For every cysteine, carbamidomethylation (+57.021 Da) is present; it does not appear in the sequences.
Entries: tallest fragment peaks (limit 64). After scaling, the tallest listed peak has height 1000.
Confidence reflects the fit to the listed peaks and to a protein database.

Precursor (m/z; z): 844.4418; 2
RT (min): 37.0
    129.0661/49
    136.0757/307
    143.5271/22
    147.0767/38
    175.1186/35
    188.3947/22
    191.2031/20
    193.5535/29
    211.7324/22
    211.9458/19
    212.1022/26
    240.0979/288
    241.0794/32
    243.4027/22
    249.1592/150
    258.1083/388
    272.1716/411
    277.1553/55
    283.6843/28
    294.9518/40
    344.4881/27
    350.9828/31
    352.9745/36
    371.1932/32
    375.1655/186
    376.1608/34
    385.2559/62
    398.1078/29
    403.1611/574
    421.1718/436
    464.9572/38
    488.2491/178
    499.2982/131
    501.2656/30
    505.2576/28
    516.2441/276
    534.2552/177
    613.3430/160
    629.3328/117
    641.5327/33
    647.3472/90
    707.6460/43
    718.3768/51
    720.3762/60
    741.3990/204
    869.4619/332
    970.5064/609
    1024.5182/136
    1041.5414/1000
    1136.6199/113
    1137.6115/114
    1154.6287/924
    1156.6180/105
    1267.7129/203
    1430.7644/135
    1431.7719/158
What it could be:
  EQYILATQQNNLPR (99%)
Precursor mass error: +0.1 ppm | Intensity explained: 84% | Source protein: Zeta-sarcoglycan (SGCZ, Q96LD1) | Protein positions: 4-17 | Measured neutral mass: 1686.869 Da
Annotation:
mz,ion
136.0757,Y immonium
175.1186,y1
240.0979,b2-H2O
241.0794,b2-NH3
249.1592,int. YI-CO
258.1083,b2
272.1716,y2
277.1553,int. YI
385.2559,y3
403.1611,b3-H2O
421.1718,b3
499.2982,y4
516.2441,b4-H2O
534.2552,b4
613.3430,y5
629.3328,b5-H2O
718.3768,b6
741.3990,y6
869.4619,y7
970.5064,y8
1024.5182,y9-NH3
1041.5414,y9
1136.6199,y10-H2O
1154.6287,y10
1267.7129,y11
1430.7644,y12
1431.7719,y12 13C

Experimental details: The sample is from Homo sapiens. The protease used was trypsin. Which fragmentation method? HCD.